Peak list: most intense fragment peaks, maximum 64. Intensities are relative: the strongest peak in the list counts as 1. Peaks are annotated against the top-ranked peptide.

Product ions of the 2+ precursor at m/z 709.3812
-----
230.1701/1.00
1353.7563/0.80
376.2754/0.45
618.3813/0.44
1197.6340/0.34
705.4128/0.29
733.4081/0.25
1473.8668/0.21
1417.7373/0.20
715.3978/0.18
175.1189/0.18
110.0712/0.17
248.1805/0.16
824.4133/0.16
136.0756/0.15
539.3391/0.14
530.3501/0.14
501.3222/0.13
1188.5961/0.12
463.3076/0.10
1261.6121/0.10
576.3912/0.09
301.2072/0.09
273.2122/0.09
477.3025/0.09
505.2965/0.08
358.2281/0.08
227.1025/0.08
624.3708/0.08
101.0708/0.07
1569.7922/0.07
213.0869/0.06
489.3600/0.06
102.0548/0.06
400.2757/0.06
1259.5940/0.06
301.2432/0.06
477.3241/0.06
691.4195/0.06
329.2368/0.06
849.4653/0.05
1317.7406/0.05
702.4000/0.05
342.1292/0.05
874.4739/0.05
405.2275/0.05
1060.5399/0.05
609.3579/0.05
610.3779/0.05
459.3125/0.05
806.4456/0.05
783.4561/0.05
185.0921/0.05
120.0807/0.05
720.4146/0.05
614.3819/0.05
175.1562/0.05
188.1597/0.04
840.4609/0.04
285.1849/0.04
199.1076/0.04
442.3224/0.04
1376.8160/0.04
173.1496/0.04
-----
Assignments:
376.28	y(1) +K(tmt)
1060.54	y(7)
301.21	b(1) +(tmt)-A
358.23	b(2) +G
505.30	b(3) +F
824.41	b(6) +FGD
459.31	y(2)-CH4SO
530.35	y(3)-CH4SO
702.40	y(5)-CH4SO
849.47	y(6)-CH4SO
273.21	a(1)
477.30	a(3)
120.08	Imm-F
230.17	intact tag
Peptide: (tmt)-AGFFGDAM(ox)K(tmt)
Match confidence: fairly confident
Modified residues: a TMT 6/10/11-plex tag on the N-terminus, oxidation on M8 and a TMT 6/10/11-plex tag on K9; Error: +0.1 ppm; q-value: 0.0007; Protein match: Basement membrane-specific heparan sulfate proteoglycan core protein (HSPG2, P98160); Species: Homo sapiens; Order taken from the database: F4-D6, A7-M8

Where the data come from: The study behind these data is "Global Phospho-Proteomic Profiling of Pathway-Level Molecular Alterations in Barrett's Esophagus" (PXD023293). This one is from Homo sapiens. Sample details: material: esophageal biopsy; multiplexed: Barrett's esophagus, paired adjacent normal and non-Barrett's control biopsies. Proteolysis: trypsin. Analysis was carried out on Q Exactive HF-X. The peak lists were processed by MaxQuant, which moves fragments of known charge to their 1+ m/z.